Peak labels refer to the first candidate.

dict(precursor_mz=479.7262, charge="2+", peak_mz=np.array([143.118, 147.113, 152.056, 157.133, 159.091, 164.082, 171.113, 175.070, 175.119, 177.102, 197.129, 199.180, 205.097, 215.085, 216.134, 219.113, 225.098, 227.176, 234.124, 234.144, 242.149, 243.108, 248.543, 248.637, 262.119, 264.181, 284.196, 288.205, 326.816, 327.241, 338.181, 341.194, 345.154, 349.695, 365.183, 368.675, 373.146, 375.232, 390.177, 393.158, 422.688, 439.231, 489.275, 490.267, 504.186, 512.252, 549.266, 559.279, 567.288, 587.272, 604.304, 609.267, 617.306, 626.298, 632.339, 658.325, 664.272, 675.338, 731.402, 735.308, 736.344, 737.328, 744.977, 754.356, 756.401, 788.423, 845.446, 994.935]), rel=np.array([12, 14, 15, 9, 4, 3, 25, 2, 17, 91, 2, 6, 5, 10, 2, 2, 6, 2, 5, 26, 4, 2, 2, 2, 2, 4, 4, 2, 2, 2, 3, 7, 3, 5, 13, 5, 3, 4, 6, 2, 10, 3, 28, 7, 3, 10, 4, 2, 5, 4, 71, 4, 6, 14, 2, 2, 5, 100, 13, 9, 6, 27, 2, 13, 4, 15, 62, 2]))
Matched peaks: 147.113 is y1, 177.102 is a2, 205.097 is b2, 216.134 is y2-H2O, 234.144 is y2, 365.183 is y3, 368.675 is y6-H2O++, 390.177 is internal FQN, 393.158 is internal NFM, 512.252 is y4, 609.267 is y5-NH3, 626.298 is y5, 736.344 is y6-H2O, 737.328 is y6-NH3, 754.356 is y6
Ranking:
  GFQNFMSK | confident
Modifications: none; Calculated mass: 957.4378 Da; Precursor error: +0.0 ppm; Matched intensity: 31%; Bonds covered: 6 of 7; Protein match: CBF1-interacting co-repressor CIR N-terminal domain-containing protein (cir-1, G5EBE3); Residues: 4-11; Stretches of unproven order: G1-F2

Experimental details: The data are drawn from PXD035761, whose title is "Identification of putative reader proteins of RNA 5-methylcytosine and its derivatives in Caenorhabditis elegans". Organism(s): Caenorhabditis elegans. Recorded for this sample: material: whole worm lysate, RNA bait pulldown; time: gravid adult; medium: NGM plates with E. coli HB101. Enzyme used for proteolysis: trypsin. For these measurements the instrument was Q Exactive. The peak lists were processed by MaxQuant, which moves fragments of known charge to their 1+ m/z.